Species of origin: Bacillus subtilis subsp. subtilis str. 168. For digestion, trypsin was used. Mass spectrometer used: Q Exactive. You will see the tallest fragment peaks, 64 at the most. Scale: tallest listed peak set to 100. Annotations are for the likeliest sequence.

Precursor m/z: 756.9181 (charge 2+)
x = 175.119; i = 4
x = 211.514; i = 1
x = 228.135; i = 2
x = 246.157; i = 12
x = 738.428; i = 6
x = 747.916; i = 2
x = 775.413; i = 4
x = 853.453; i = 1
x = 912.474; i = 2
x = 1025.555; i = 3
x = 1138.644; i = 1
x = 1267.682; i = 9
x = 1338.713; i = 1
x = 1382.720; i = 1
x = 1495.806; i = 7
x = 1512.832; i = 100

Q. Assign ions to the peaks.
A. 175.119: y1 +R | 246.157: y2 +A | 738.428: y6 | 853.453: y7 +D | 228.135: b2 +IN | 775.413: b6 | 912.474: b7 +H | 1025.555: b8 +L | 1138.644: b9 +I | 1267.682: b10 +E | 1338.713: b11 +A | 1382.720: y11-NH3 | 747.916: precursor-H2O++ | 1512.832: precursor

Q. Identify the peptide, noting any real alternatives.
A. {"INYLRDHLIEAR": 0.99}

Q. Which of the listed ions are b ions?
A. b2, b6, b7, b8, b9, b10 and b11.

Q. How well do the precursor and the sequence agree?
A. The m/z calculates to 756.9177, so the error is +0.5 ppm.

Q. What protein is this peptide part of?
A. Aryl-phospho-beta-D-glucosidase BglH (bglH, P40740), residues 389 to 400.

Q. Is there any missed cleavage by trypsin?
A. The peptide has 1, after R5.